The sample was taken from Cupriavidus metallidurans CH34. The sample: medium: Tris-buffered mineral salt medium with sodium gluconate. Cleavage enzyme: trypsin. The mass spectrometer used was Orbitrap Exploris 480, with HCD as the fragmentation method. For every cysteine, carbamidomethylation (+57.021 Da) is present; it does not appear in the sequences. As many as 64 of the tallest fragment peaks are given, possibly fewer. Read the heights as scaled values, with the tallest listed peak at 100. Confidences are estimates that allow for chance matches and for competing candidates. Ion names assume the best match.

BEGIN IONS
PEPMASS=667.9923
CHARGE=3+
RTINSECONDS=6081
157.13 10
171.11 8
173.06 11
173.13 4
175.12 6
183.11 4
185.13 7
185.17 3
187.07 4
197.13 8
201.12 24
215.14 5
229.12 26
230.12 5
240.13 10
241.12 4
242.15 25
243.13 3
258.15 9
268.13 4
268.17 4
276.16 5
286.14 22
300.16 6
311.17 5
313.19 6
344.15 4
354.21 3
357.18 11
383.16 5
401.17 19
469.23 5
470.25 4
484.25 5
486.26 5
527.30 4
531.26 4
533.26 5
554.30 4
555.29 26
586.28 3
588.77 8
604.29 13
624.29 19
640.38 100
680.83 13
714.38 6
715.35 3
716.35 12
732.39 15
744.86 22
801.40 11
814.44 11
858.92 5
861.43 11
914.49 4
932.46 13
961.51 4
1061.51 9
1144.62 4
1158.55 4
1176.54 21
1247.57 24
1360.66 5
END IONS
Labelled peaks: [(276.16, "y2 +EK"), (533.26, "y4 +EQ"), (604.29, "y5 +A"), (732.39, "y6 +K"), (861.43, "y7 +E"), (932.46, "y8 +A"), (1061.51, "y9 +E"), (531.26, "y9++"), (1176.54, "y10 +D"), (588.77, "y10++"), (1247.57, "y11 +A"), (624.29, "y11++"), (1360.66, "y12 +L"), (680.83, "y12++"), (716.35, "y13++ +A"), (744.86, "y14++ +G"), (801.40, "y15++ +L"), (858.92, "y16++ +D"), (173.06, "b2 +GD"), (286.14, "b3 +L"), (401.17, "b4 +D"), (586.28, "y5-H2O"), (714.38, "y6-H2O"), (715.35, "y6-NH3"), (268.13, "b3-H2O"), (383.16, "b4-H2O"), (258.15, "a3"), (157.13, "internal AL-CO"), (171.11, "internal LG"), (185.13, "internal AL"), (187.07, "internal AD"), (201.12, "internal DL-CO"), (229.12, "internal DL"), (242.15, "internal LGA"), (300.16, "internal LAD"), (313.19, "internal GALA"), (344.15, "internal DLD"), (357.18, "internal DLGA")]
Peptide candidates:
1) GDLDLGALADEAEKAEQEK, 99%
Theoretical neutral mass: 2000.9538 Da; Precursor mass error: +0.6 ppm; Intensity explained: 64%; Backbone bonds with an ion: 15 of 18; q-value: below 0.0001; Protein: Chaperone protein HtpG (htpG, Q1LKE3); Taxon: Cupriavidus metallidurans; Precursor neutral mass: 2000.955 Da; Stretches of unproven order: G1-D2, E16-Q17, E18-K19